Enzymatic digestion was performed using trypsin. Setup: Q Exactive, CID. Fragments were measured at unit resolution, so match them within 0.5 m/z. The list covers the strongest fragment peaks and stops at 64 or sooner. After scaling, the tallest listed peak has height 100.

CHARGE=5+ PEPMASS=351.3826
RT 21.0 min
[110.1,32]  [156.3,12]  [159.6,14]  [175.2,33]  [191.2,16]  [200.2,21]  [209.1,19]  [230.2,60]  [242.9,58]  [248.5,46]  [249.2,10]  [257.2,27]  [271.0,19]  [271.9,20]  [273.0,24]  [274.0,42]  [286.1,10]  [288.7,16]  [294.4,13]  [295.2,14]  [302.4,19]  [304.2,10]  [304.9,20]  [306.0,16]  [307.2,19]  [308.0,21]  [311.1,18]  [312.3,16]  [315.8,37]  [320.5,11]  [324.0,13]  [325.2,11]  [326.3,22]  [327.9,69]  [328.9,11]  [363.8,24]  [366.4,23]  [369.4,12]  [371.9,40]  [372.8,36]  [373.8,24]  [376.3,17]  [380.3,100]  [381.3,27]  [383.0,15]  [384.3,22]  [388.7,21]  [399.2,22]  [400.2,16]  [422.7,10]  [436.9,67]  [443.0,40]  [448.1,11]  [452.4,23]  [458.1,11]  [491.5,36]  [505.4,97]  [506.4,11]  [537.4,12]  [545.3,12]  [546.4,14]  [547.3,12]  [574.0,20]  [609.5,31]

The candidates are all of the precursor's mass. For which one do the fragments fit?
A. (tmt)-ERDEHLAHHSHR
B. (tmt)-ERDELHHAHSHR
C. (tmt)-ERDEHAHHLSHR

The answer is B. Count the b and y ions that match: 13 for A, 17 for B and 10 for C.

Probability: 99%
Peak identities: 175.2 (y1 +R) | 399.2 (y3 +SH) | 315.8 (b3^2 +(tmt)-ERD) | 380.3 (b4^2 +E) | 436.9 (b5^2 +L) | 505.4 (b6^2 +H) | 574.0 (b7^2 +H) | 609.5 (b8^2 +A) | 110.1 (imm. H)